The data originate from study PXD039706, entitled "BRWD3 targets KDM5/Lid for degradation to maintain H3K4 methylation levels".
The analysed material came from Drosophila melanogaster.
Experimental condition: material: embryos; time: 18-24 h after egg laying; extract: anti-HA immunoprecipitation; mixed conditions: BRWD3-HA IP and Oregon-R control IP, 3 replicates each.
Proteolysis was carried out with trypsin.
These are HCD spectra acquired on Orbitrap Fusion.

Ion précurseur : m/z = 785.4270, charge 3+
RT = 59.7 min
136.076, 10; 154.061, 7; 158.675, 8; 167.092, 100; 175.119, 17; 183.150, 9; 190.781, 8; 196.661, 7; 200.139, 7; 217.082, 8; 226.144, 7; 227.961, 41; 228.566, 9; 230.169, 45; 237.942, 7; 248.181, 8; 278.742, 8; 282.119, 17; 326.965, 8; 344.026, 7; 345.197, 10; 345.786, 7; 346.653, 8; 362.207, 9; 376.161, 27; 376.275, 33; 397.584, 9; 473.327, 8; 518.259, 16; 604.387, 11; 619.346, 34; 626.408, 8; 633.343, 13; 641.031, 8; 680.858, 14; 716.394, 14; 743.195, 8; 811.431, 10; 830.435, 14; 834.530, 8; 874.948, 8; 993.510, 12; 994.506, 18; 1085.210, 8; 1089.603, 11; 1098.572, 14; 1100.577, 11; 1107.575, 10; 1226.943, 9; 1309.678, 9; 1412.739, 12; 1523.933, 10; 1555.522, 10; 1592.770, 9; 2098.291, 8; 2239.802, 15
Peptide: [TMT6plex]-DLDK[TMT6plex]DGYLNEEEVK[TMT6plex], 90%
Modified residues: a TMT 6/10/11-plex tag on the N-terminus, a TMT 6/10/11-plex tag on K4 and a TMT 6/10/11-plex tag on K14
Chemical formula: C95[13C]12H171N20[15N]3O35
Monoisotopic mass: 2353.2622 Da
Share of listed intensity explained: 19%
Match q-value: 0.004
Protein: Reticulocalbin-3 (scf, Q9W0H8)
Location: 256-269
Organism: Drosophila melanogaster
Stretches of unproven order: L2-D5, G6-Y7, L8-E10, E12-V13
Identified fragments: 136.076 immonium Y | 230.169 tag ion | 345.197 b1 | 376.275 y1 | 604.387 y3 | 633.343 b7^2 | 811.431 b10^2 | 1089.603 y7 | 1309.678 y9